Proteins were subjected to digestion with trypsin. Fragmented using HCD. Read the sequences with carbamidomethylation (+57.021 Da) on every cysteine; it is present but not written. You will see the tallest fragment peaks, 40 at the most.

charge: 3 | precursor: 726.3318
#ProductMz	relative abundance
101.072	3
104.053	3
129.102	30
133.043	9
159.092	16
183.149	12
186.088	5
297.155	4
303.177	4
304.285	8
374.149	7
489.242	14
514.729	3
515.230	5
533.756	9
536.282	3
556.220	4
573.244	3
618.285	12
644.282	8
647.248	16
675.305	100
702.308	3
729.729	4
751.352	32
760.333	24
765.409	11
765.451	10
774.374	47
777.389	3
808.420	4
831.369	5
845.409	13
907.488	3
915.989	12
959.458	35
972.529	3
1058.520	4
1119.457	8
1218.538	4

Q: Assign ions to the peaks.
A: 303.177 = y2 +QR, 489.242 = y4 +GE, 618.285 = y5 +E, 675.305 = y6 +G, 774.374 = y7 +V, 845.409 = y8 +A, 959.458 = y9 +N, 1058.520 = y10 +V, 647.248 = b5, 760.333 = b6 +I, 831.369 = b7 +A, 1119.457 = b9 +QC, 186.088 = internal NA, 374.149 = internal CVN, 101.072 = immonium Q, 104.053 = immonium M, 133.043 = immonium C(cam), 159.092 = immonium W

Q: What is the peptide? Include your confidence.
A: MAWEEIAQCVNAVGEGEQR (prob. 99%)

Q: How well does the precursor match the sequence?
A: The calculated m/z comes out at 726.3299, for an error of +2.7 ppm.

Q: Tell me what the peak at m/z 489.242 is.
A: m/z 489.242 is due to y4, that is, the last 4 residues (GEQR), charge 1+.